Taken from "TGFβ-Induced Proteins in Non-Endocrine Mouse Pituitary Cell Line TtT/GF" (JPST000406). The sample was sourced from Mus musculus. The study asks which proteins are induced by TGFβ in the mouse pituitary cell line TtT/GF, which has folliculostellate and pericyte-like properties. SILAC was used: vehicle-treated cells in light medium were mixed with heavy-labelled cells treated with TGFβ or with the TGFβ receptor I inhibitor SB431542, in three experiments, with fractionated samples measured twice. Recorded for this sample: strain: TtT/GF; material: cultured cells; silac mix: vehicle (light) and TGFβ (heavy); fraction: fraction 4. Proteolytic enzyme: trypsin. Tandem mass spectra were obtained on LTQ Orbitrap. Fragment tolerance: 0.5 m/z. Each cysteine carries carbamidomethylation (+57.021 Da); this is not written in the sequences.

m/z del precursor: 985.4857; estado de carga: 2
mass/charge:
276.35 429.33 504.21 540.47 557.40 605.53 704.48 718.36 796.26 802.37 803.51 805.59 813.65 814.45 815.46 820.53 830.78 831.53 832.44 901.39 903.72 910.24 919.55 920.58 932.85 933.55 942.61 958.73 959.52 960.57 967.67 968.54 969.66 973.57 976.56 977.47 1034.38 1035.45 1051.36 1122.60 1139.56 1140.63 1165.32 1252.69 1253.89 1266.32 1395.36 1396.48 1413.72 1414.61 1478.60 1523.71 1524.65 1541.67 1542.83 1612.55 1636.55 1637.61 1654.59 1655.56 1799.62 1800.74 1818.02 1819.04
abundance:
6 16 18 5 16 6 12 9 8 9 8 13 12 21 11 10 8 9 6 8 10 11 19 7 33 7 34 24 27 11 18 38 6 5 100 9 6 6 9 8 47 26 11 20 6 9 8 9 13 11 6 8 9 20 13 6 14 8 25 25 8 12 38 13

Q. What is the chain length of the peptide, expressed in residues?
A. The peptide is 16 residues long.

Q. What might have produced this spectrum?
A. NMLTEELYGNTFQLYK(+6)
Reliability: 99%
Next best: none close

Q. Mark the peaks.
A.
- y3, 429.33
- y4-NH3, 540.47
- y4, 557.40
- y5, 704.48
- b6, 718.36
- y6, 805.59
- b7-NH3, 814.45
- b7-NH3 isotope, 815.46
- b7, 831.53
- b7 isotope, 832.44
- y7, 919.55
- y7 isotope, 920.58
- y8-NH3, 959.52
- y8-NH3 isotope, 960.57
- b9-NH3, 1034.38
- y9-NH3, 1122.60
- y9, 1139.56
- y9 isotope, 1140.63
- y10, 1252.69
- y10 isotope, 1253.89
- b12, 1413.72
- b12 isotope, 1414.61
- b13-H2O, 1523.71
- b13-NH3, 1524.65
- b13, 1541.67
- b13 isotope, 1542.83
- b15, 1818.02
- b15 isotope, 1819.04

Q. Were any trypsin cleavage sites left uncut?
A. It has none.